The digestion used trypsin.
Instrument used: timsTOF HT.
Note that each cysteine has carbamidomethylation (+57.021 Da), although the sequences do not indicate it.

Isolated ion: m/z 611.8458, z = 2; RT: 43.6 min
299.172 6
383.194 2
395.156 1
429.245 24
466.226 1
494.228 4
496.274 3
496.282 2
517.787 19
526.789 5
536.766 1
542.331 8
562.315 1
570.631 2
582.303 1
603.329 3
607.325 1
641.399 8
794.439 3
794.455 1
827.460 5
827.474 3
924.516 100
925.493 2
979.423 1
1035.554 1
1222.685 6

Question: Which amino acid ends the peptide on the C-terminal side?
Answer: Lysine [K].

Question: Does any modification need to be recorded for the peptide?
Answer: No.

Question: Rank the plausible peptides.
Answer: VAQPGEVLPAGGK [99%]

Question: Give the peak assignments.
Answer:
429.245 → y(5)
542.331 → y(6)
641.399 → y(7)
827.460 → y(9)
924.516 → y(10)
526.789 → y(11)(2+)
562.315 → y(12)(2+)
299.172 → b(3)
794.439 → b(8)
1035.554 → y(11)-NH3
517.787 → y(11)-H2O(2+)
603.329 → parent-NH3(2+)
1222.685 → parent
383.194 → internal PGEV
496.274 → internal PGEVL